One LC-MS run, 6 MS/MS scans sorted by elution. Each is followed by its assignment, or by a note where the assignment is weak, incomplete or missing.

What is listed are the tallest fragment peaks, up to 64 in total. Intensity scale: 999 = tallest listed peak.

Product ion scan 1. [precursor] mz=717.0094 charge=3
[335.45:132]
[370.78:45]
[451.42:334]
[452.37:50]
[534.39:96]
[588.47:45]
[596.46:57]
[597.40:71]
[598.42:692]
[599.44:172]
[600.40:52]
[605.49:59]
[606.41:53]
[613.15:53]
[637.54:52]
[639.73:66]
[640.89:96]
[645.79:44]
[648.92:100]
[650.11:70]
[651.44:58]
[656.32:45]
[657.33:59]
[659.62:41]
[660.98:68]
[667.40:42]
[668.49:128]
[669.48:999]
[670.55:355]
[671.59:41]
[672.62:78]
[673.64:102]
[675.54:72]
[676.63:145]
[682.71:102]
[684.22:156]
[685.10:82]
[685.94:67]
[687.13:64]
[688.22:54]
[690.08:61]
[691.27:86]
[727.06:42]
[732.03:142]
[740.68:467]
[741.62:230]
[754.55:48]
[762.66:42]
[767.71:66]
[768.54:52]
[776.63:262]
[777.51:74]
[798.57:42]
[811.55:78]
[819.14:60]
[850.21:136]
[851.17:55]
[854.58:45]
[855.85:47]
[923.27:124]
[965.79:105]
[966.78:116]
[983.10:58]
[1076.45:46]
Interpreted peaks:
451.42: y1 +K[+304.2054]
598.42: y2 +M[+15.9949]
669.48: y3 +A
335.45: y3 2+
676.63: y9 2+
754.55: y10 2+ +R
819.14: y11 2+ +E
854.58: y12 2+ +A
983.10: y14 2+ +EQ
798.57: b7
1076.45: b9 +YD
596.46: b10 2+ +D
740.68: b13 2+ +MAS
776.63: b14 2+ +A
850.21: b15 2+ +M[+15.9949]
651.44: y3-H2O
732.03: b13-H2O 2+
452.37: y1 isotope
599.44: y2 isotope
670.55: y3 isotope
Matches:
1) LAEQAERYDDMASAM[+15.9949]K[+304.2054] (confidence 0.95)
Molecular formula: C82[13C]7H145N24[15N]O32S2
Precursor mass error: -3.3 ppm
Bonds covered: 10 of 15
Residues whose order the peaks leave open: L1-A2, E3-Q4, Y8-D9, M11-S13

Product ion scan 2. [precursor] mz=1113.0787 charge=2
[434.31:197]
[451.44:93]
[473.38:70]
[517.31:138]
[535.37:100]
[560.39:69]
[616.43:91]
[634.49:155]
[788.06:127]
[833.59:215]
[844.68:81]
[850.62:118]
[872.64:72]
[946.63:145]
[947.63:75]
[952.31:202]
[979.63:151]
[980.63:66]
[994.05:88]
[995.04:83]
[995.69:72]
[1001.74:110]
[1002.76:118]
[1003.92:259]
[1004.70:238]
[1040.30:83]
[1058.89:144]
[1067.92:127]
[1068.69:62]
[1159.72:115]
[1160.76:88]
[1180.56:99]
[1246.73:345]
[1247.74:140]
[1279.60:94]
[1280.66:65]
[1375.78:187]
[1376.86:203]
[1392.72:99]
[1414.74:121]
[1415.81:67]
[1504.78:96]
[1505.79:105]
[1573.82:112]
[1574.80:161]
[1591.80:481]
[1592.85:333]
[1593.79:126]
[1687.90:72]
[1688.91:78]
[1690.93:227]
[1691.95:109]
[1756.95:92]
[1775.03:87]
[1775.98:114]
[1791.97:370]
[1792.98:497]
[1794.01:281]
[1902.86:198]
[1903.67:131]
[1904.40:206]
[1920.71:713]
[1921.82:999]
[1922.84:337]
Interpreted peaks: no assignments
Matches: unidentified

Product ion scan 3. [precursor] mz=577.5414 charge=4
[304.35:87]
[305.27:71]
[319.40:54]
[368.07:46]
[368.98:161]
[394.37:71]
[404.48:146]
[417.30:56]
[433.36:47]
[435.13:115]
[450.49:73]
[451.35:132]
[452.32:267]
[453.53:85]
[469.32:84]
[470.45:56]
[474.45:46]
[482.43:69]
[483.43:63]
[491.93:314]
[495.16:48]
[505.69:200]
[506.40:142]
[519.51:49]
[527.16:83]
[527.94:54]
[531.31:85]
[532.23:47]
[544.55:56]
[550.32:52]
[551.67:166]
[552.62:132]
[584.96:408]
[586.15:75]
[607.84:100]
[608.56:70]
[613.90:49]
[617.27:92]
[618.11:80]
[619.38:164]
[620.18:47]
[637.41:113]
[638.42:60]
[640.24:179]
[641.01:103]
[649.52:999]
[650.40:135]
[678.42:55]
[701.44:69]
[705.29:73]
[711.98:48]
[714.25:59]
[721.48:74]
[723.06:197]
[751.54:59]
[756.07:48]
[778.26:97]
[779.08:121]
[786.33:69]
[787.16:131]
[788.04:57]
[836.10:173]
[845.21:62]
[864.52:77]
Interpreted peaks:
304.35: y2 2+ +K[+304.2054]R
368.98: y3 2+ +E
404.48: y4 2+ +A
584.96: y7 2+ +DM[+15.9949]V
649.52: y8 2+ +E
723.06: y9 2+ +F
836.10: y11 2+ +D[-18.0106]E
452.32: b1 +[+304.2054]-F
637.41: b3 +NA
638.42: b3 isotope
Matches:
1) [+304.2054]-FNAD[-18.0106]EFEDM[+15.9949]VAEK[+304.2054]R (confidence 0.55)
2) [+304.2054]-FNADE[-18.0106]FEDM[+15.9949]VAEK[+304.2054]R (confidence 0.25)

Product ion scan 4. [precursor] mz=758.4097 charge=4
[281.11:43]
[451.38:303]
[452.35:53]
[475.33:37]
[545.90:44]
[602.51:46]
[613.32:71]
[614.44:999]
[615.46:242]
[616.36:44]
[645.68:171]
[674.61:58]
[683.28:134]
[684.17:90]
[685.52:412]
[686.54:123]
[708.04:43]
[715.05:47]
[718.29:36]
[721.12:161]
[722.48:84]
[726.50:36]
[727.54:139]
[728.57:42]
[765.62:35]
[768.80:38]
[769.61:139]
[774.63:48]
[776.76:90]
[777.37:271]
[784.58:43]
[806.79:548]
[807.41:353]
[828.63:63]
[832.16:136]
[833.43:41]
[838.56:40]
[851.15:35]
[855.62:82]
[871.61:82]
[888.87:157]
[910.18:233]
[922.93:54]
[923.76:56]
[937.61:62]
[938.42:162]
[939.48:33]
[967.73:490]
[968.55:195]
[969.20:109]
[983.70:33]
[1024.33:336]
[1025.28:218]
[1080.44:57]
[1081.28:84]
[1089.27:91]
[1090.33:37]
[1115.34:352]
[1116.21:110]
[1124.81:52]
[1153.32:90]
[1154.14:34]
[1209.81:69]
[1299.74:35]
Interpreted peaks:
451.38: y1 +K[+304.2054]
614.44: y2 +Y
685.52: y3 +A
784.58: y4 +V
871.61: y5 +S
475.33: b2 +[+304.2054]-AV
833.43: b5 +TEQ
832.16: b13 2+
910.18: b14 2+ +R
967.73: b15 2+ +N[+0.9840]
1024.33: b16 2+ +L
1115.34: b18-H2O 2+
452.35: y1 isotope
615.46: y2 isotope
686.54: y3 isotope
Matches:
1) [+304.2054]-AVTEQGAELSNEERN[+0.9840]LLSVAYK[+304.2054] (confidence 0.55)
2) [+304.2054]-AVTEQGAELSN[+0.9840]EERNLLSVAYK[+304.2054] (confidence 0.40)

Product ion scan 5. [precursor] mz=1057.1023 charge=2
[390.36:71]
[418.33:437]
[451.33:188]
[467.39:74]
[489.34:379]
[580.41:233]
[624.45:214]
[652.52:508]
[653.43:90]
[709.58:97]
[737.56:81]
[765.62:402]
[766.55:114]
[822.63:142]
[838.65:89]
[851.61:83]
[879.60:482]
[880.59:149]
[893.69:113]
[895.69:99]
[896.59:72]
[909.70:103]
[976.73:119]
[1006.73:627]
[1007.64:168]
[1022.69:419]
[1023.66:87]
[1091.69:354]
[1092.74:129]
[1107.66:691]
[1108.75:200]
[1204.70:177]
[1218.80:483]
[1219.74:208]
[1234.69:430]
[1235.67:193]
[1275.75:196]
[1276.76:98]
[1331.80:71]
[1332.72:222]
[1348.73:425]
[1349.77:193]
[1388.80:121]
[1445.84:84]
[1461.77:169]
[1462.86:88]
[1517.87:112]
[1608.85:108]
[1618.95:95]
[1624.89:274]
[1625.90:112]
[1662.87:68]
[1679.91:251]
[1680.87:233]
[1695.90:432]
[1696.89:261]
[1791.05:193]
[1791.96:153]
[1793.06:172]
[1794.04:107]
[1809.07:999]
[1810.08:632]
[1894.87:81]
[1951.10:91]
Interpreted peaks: no assignments
Matches: no confident match

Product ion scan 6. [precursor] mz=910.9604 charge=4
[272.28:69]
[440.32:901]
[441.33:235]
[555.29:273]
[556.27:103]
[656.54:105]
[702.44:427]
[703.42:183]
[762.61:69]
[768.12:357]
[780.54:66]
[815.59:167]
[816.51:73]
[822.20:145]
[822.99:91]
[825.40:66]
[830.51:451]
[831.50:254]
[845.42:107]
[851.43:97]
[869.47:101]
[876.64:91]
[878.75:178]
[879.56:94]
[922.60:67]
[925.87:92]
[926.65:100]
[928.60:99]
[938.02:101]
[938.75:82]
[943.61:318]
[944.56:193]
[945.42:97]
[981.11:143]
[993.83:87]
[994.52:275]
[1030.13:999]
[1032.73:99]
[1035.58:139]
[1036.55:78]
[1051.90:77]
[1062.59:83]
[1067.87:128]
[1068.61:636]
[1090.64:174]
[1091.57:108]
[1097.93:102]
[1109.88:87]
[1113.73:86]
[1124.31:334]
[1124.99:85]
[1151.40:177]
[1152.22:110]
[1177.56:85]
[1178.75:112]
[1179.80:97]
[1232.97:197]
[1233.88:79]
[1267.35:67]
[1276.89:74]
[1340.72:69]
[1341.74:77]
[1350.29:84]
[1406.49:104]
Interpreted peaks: no assignments
Matches: none found

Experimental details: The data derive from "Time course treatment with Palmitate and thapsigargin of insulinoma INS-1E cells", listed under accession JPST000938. The sample derives from Rattus rattus. The sample: material: INS-1E insulinoma cells; strain: INS-1E. Protease for the digest: trypsin. Fragmentation: CID; instrument: LTQ Orbitrap Velos. Fragment masses are of low resolution, good to about 0.5 m/z.